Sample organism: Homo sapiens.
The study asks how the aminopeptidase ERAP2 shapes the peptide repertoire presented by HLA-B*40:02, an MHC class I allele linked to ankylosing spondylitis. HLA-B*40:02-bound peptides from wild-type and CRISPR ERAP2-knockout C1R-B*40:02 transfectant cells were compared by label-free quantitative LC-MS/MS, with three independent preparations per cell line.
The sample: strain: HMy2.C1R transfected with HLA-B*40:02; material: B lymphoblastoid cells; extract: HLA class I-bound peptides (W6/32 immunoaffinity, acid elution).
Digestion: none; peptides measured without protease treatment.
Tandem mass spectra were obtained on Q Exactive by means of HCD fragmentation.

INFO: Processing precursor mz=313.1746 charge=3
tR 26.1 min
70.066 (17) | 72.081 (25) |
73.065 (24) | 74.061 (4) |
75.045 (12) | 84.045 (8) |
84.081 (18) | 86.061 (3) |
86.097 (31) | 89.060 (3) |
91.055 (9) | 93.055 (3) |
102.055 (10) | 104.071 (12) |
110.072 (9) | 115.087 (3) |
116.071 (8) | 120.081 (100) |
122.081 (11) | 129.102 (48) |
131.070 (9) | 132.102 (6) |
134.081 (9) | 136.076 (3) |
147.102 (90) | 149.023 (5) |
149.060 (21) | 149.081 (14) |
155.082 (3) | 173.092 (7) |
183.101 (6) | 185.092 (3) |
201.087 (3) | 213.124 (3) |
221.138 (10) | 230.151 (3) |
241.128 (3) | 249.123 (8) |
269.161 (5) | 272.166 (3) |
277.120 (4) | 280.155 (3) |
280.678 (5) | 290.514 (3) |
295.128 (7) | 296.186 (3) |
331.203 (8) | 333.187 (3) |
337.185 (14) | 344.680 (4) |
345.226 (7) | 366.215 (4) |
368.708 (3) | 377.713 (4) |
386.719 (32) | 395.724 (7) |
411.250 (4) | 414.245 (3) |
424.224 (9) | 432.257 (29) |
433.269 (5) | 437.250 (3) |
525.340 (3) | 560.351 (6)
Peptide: FETKSARV - 99%
Molecular formula: C41H68N12O13; Monoisotopic mass: 936.5029 Da; Precursor mass error: -1.0 ppm; Backbone bonds with an ion: 5 of 7; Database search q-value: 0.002; Protein's organism: Homo sapiens; Neutral mass: 936.502 Da; Order not fixed by the main ion series: A6-V8
Explained peaks:
120.081,F immonium
386.719,y7-H2O^2+
432.257,y4
72.081,V immonium
84.081,K-NH3 immonium
221.138,y6^3+
102.055,E immonium
331.203,y6^2+
249.123,a2
84.045,E-H2O immonium
345.226,y3
395.724,y7^2+
560.351,y5
280.678,y5^2+
74.061,T immonium
277.120,b2
272.166,y5-NH3^2+
414.245,y4-H2O